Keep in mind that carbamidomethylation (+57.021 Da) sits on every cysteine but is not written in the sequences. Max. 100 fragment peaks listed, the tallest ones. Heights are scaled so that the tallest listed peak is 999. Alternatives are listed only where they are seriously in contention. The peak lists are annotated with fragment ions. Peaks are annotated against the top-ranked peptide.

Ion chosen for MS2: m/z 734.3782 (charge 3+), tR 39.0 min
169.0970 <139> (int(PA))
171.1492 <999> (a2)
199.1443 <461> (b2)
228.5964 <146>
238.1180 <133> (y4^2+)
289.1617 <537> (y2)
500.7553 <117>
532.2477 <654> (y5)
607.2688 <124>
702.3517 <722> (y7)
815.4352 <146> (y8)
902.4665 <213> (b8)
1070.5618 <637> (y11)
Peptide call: VVFDTKDPQTPASLGLGADNR - very likely
Modifications: none; Calculated monoisotopic mass: 2200.1124 Da; Cleavages seen: 8 of 20; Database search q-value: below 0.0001; From protein: Uncharacterized protein (CCNA_02986, A0A0H3CB51); Protein's organism: Caulobacter vibrioides; Order taken from the database: F3-P8, Q9-T10, P11-S13, G15-L16, A18-D19, N20-R21

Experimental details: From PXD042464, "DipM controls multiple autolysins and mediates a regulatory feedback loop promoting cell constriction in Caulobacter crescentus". The sample was obtained from Caulobacter vibrioides. Conditions of this sample: strain: NA1000 derivative; material: cells; extract: anti-FLAG co-immunoprecipitation after formaldehyde crosslinking. Proteins were cut into peptides with trypsin. Note that the data were acquired on Q Exactive Plus with HCD fragmentation.